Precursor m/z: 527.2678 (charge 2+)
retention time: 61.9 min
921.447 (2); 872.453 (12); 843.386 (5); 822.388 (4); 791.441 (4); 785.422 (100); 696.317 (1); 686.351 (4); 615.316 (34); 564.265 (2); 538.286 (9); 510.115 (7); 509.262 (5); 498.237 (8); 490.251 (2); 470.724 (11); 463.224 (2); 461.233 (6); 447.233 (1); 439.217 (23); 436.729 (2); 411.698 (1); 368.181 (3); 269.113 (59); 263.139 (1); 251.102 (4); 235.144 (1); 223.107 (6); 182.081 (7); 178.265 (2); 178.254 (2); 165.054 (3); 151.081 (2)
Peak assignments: 182.081 [y1]; 251.102 [y2-H2O]; 269.113 [y2]; 368.181 [y3]; 439.217 [y4]; 498.237 [b5-H2O]; 538.286 [y5]; 615.316 [b6]; 686.351 [b7]; 785.422 [b8]; 872.453 [b9]
First choice: APM(+15.99)SIVAVSY
Conf.: 0.99
Other possibilities: none
Chemical formula: C47H76N10O15S; Calculated monoisotopic mass: 1052.5212 Da; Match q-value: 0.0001; Protein's organism: Homo sapiens; Measured neutral mass: 1052.521 Da; Order taken from the database: A1-I5

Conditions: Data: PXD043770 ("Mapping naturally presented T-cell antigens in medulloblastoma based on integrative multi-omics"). Biological source: Homo sapiens. Tissue lysed in CHAPS buffer; HLA-I (W6/32) and HLA-II (Tü39/L243) immunoaffinity purification, TFA elution, ultrafiltration; some ZipTip C18 desalted, others direct injection; label-free DDA on Orbitrap Fusion Lumos. Keep in mind that nobody digested this sample with a protease before measuring it. The measurements used Orbitrap Fusion Lumos as the mass spectrometer and CID for fragmentation.